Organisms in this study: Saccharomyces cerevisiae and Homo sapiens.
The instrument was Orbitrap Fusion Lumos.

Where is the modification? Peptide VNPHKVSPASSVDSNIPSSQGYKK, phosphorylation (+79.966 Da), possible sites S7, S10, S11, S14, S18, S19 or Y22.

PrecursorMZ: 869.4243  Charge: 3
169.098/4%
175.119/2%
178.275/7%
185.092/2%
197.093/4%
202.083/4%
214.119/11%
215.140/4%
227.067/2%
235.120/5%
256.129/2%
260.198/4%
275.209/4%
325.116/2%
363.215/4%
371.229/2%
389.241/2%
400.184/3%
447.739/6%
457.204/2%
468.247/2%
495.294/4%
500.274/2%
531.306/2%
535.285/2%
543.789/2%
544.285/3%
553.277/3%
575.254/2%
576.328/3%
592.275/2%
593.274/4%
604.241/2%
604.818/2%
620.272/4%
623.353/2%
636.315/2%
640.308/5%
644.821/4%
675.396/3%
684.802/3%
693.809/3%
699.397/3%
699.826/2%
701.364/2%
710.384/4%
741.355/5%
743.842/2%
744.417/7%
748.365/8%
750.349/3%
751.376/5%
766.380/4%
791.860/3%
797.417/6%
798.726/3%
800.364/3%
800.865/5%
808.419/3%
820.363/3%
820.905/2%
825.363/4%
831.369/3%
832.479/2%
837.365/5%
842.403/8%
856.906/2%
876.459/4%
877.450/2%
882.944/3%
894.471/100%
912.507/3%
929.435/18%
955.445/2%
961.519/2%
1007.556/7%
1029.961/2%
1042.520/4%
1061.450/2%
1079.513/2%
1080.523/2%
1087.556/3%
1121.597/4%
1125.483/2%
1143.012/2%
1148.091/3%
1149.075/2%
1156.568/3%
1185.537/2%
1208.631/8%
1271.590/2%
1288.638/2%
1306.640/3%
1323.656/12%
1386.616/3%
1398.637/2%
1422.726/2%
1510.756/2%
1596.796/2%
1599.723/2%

There is a fit between b7 at 842.403, y17^2 at 882.944 and y15 at 1596.796 and S7, and none between b7 at 842.403, y17^2 at 882.944 and y15 at 1596.796 and S10. The ion evidence from b7 at 842.403, y17^2 at 882.944 and y15 at 1596.796 matches a modified S7 and not a modification on S11. There is a fit between b7 at 842.403, y11 at 1208.631 and y12 at 1323.656 and S7, and none between b7 at 842.403, y11 at 1208.631 and y12 at 1323.656 and S14. S7 is the modified position, so the peptide reads VNPHKVS[Phospho]PASSVDSNIPSSQGYKK.

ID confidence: 0.99
Ion assignments: 169.098 is int(PA), 185.092 is int(PS), 197.093 is b2-NH3, 202.083 is int(SN), 214.119 is b2, 235.120 is int(PH), 256.129 is int(PAS), 275.209 is y2, 363.215 is int(PHK), 400.184 is int(PSSQ), 447.739 is y8^2, 457.204 is int(PSSQG), 495.294 is y4, 500.274 is b10-H3PO4^2, 543.789 is b11-H3PO4^2, 576.328 is b5, 604.818 is y11^2, 620.272 is int(PSSQGY), 623.353 is y5, 675.396 is b6, 699.826 is b13^2, 710.384 is y6, 744.417 is b7-H3PO4, 751.376 is b15-H3PO4^2, 797.417 is y7, 800.364 is b15^2, 800.865 is b15^2 isotope, 825.363 is b7-NH3, 842.403 is b7, 856.906 is b16^2, 876.459 is y8-H2O, 877.450 is y8-NH3, 882.944 is y17^2, 894.471 is y8, 912.507 is b9-H3PO4, 1007.556 is y9, 1079.513 is b10-H2O, 1080.523 is b10-H2O isotope, 1121.597 is y10, 1148.091 is y22-H3PO4^2, 1208.631 is y11, 1306.640 is y12-NH3, 1323.656 is y12, 1398.637 is b13, 1422.726 is y13, 1596.796 is y15, 1599.723 is b15